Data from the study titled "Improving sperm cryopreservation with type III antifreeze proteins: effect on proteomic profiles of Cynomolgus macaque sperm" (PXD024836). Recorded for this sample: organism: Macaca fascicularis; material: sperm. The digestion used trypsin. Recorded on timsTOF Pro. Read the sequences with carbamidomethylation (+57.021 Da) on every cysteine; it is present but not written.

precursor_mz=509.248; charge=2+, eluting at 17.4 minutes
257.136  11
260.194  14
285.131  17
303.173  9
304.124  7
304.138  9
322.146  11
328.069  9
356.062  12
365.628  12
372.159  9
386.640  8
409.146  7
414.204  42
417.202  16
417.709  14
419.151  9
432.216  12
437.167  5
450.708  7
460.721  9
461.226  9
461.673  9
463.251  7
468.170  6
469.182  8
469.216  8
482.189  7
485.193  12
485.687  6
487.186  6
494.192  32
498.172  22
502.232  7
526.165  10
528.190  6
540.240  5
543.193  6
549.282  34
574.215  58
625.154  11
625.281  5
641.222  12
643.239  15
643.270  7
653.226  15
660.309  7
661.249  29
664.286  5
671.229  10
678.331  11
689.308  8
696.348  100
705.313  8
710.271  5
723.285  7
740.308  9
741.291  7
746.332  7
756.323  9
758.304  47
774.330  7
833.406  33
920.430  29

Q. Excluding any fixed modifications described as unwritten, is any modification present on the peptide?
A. None.

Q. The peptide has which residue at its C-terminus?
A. Lysine, symbol K.

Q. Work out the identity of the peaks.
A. y2 = 260.194 | y5 = 549.282 | y6 = 696.348 | y7 = 833.406 | y7(2+) = 417.202 | y8 = 920.430 | y8(2+) = 460.721 | b3 = 322.146 | b4 = 469.216 | b6 = 643.270 | b7 = 758.304 | y6-H2O = 678.331 | b3-H2O = 304.138 | y8(2+) 13C = 461.226

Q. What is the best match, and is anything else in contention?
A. PSHFSSDLK (near certain)

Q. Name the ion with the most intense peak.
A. Ion y6 is the peak at m/z 696.348: the last 6 residues (FSSDLK), charge 1+.